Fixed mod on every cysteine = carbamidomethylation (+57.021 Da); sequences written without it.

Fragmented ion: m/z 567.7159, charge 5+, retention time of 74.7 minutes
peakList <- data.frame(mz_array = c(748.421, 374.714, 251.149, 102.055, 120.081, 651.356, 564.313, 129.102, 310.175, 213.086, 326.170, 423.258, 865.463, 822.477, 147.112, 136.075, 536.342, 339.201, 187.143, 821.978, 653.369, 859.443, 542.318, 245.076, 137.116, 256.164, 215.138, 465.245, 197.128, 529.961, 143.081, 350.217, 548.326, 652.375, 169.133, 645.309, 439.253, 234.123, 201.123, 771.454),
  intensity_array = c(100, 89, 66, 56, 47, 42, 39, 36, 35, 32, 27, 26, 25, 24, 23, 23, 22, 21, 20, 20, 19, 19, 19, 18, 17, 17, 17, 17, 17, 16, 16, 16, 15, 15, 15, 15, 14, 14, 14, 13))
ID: LHVDVPKDLTKPVVTISDEPDILYK - very strong
Chemical formula: C130H212N30O40; Error: -1.6 ppm; Explained intensity: 74%; Bond coverage: 12 of 24; Protein: Small ribosomal subunit protein uS10m (MRPS10, P82664)
Explained peaks:
m/z 102.055: imm E
m/z 129.102: y(1)-H2O
m/z 136.075: imm Y
m/z 147.112: y(1)
m/z 169.133: int. VP-CO
m/z 187.143: int. LT-CO
m/z 197.128: int. VP
m/z 201.123: int. VT
m/z 213.086: int. PD
m/z 215.138: int. LT
m/z 245.076: int. DE
m/z 251.149: b(2)
m/z 310.175: y(2)
m/z 326.170: int. PDI
m/z 350.217: b(3)
m/z 374.714: y(6)++
m/z 423.258: y(3)
m/z 439.253: int. PDIL
m/z 465.245: b(4)
m/z 536.342: y(4)
m/z 548.326: b(15)+++
m/z 564.313: b(5)
m/z 653.369: b(18)+++
m/z 748.421: y(6)
m/z 771.454: b(14)++
m/z 821.978: b(15)++
m/z 822.477: b(15)++ M+1

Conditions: Origin (species): Homo sapiens. Recorded for this sample: extract: whole proteome; method: triplex SILAC (light/medium/heavy), basic reversed-phase fractionation, Q Exactive; silac mix: light lenalidomide 1 uM, medium lenalidomide 10 uM, heavy DMSO; fraction: 13. Fragmentation method: HCD.